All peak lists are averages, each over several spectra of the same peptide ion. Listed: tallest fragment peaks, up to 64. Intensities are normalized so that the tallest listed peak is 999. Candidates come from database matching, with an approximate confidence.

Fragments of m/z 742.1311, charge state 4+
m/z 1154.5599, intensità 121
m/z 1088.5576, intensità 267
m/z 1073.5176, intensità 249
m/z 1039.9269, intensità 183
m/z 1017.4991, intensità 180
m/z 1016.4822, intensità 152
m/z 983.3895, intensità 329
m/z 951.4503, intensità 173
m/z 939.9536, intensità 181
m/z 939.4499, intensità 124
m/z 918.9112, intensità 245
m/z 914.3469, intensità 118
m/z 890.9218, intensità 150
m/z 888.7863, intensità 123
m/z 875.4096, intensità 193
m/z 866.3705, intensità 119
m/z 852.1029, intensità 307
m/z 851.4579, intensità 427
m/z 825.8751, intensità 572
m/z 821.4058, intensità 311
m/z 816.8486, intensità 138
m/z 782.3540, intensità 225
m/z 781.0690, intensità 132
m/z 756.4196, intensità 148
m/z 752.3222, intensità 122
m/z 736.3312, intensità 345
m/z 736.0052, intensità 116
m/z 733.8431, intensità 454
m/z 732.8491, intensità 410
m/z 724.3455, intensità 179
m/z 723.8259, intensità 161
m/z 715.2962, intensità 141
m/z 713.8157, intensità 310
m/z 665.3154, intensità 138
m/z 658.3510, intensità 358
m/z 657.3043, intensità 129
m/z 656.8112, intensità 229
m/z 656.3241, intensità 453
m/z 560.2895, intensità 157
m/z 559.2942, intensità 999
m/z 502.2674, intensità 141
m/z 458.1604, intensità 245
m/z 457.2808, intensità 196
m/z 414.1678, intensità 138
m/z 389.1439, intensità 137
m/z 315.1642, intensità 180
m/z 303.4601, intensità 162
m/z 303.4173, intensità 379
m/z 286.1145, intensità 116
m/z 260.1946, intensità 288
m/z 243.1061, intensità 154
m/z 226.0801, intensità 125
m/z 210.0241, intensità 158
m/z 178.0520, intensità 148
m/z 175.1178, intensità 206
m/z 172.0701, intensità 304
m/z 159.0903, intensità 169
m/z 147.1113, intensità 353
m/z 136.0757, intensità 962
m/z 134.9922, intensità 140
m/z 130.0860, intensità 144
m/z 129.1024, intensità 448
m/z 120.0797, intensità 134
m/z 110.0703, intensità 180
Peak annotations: {"175.1178": "y1 +R", "502.2674": "y4 +QQA", "559.2942": "y5 +G", "658.3510": "y6 +V", "821.4058": "y7 +Y", "1088.5576": "y10 +PGL", "851.4579": "y23^3+", "172.0701": "b2 +GN", "286.1145": "b3 +N", "414.1678": "b4 +Q", "875.4096": "b16^2+", "939.4499": "b17^2+ +Q", "1016.4822": "b19^2+ +PG", "1154.5599": "b21^2+ +LY", "657.3043": "y12-NH3^2+", "656.3241": "b12-NH3^2+", "110.0703": "immonium H", "120.0797": "immonium F", "136.0757": "immonium Y", "560.2895": "y5 isotope", "939.9536": "b17^2+ isotope"}
First choice: GNNQPDIQKSFVAVHNQPGLYVGQQAR (confidence 0.90)
Modifications: none; Monoisotopic mass: 2964.4955 Da; Matched intensity: 39%; Bond coverage: 11 of 26; Protein match: Outer membrane protein Slp (slp, P37194); Position in protein: 28-54; Taxon: Escherichia coli; Order not shown by the fragments: G1-N2, P5-N16, P18-G19, Q24-A26

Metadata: Source species: Escherichia coli. The technique used to fragment the peptides was HCD.